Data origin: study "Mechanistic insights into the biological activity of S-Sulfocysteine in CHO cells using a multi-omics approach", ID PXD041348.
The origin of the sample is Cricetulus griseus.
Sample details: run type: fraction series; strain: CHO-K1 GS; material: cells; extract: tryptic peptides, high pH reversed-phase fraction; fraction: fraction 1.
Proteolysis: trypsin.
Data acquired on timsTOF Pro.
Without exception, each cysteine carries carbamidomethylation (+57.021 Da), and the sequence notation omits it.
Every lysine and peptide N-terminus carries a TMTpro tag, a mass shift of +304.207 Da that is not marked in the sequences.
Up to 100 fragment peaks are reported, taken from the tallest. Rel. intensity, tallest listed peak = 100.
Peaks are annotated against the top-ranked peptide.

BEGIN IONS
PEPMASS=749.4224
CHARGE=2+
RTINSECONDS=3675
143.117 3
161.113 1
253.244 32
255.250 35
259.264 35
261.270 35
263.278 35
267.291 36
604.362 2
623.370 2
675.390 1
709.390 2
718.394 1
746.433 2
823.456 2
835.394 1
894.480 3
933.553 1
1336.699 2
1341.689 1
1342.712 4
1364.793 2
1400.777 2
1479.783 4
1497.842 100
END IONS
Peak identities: [(623.37, "y3 +GKD"), (823.46, "y5 +AE"), (894.48, "y6 +A"), (604.36, "b3 +EAV"), (675.39, "b4 +A"), (746.43, "b5 +A"), (1364.79, "b8 +EGK"), (1497.84, "precursor")]
Likeliest peptide: EAVAAEGKD (85%)
Modifications: only the fixed ones
Formula: C52[13C]14H110N12[15N]4O22
Mass error: -1.9 ppm
Share of listed intensity explained: 33%
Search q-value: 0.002
Neutral mass: 1496.830 Da
Cleavage: one end was not made by the enzyme
Order not fixed by the main ion series: E1-V3, G7-K8